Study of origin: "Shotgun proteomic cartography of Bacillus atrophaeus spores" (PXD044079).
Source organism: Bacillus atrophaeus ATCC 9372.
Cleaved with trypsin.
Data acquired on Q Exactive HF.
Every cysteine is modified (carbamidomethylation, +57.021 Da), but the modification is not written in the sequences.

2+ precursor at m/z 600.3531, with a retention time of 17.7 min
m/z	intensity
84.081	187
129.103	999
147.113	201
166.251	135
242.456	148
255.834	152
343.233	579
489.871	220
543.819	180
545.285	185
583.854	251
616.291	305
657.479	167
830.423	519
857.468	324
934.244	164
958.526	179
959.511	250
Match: LKKGEVSDPVK
ID confidence: confident, 99%
Other candidates: none
PTMs: none; Share of listed intensity explained: 65%; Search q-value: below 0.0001; Taxon: Bacillus atrophaeus; Neutral mass: 1198.692 Da
Fragment annotation:
129.103,y1-H2O
343.233,y3
830.423,y8
857.468,b8
147.113,y1
84.081,K-NH3 immonium
545.285,y5
543.819,y10^2
958.526,y9